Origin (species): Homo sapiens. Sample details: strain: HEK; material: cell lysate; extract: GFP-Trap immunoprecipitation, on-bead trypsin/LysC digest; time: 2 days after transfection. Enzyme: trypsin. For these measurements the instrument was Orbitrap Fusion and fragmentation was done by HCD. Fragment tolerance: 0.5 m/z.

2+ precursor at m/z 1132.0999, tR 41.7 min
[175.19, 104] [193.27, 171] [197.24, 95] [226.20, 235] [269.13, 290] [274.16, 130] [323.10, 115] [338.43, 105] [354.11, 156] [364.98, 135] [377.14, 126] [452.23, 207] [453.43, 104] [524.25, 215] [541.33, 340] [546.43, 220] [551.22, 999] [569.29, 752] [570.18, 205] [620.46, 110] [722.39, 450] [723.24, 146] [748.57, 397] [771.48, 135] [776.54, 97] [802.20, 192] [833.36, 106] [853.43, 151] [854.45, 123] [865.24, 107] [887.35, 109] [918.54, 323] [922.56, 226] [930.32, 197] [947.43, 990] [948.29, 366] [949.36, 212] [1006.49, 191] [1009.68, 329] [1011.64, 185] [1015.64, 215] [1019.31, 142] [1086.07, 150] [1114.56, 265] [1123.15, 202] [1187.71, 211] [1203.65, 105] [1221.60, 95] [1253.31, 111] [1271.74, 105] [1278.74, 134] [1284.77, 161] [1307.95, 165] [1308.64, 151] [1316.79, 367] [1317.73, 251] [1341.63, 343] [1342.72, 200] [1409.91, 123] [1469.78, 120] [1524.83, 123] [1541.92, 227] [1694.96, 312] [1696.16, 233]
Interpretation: HMNSVPQKPALIPQPTFTEK [secure, 99%]
Formula: C102H163N27O29S; Theoretical neutral mass: 2262.1831 Da; Share of listed intensity explained: 56%; Backbone bonds with an ion: 9 of 19; From protein: Nuclear pore complex protein Nup107 (NUP107, P57740); Location: 766-785; Protein's organism: Homo sapiens; Residues the ladder does not order: H1-M2, N3-V5, P6-Q7, P9-L11, P13-Q14, P15-T16, T18-K20
Explained peaks:
[175.19, 104] [?] [193.27, 171] [?] [197.24, 95] [?] [226.20, 235] [?] [269.13, 290] [b2] [274.16, 130] [?] [323.10, 115] [?] [338.43, 105] [?] [354.11, 156] [?] [364.98, 135] [?] [377.14, 126] [y3] [452.23, 207] [b4-H2O] [453.43, 104] [?] [524.25, 215] [y4] [541.33, 340] [a5] [546.43, 220] [?] [551.22, 999] [b5-H2O] [569.29, 752] [b5] [570.18, 205] [b5 iso1] [620.46, 110] [?] [722.39, 450] [y6] [723.24, 146] [y6 iso1] [748.57, 397] [?] [771.48, 135] [b14^2+] [776.54, 97] [?] [802.20, 192] [?] [833.36, 106] [y7-NH3] [853.43, 151] [?] [854.45, 123] [?] [865.24, 107] [?] [887.35, 109] [?] [918.54, 323] [?] [922.56, 226] [b8] [930.32, 197] [?] [947.43, 990] [y8] [948.29, 366] [y8 iso1] [949.36, 212] [?] [1006.49, 191] [?] [1009.68, 329] [?] [1011.64, 185] [?] [1015.64, 215] [?] [1019.31, 142] [?] [1086.07, 150] [?] [1114.56, 265] [?] [1123.15, 202] [precursor-H2O^2+] [1187.71, 211] [?] [1203.65, 105] [b11] [1221.60, 95] [?] [1253.31, 111] [?] [1271.74, 105] [?] [1278.74, 134] [?] [1284.77, 161] [?] [1307.95, 165] [?] [1308.64, 151] [?] [1316.79, 367] [b12] [1317.73, 251] [b12 iso1] [1341.63, 343] [y12] [1342.72, 200] [y12 iso1] [1409.91, 123] [?] [1469.78, 120] [y13] [1524.83, 123] [b14-NH3] [1541.92, 227] [b14] [1694.96, 312] [y15] [1696.16, 233] [y15 iso1]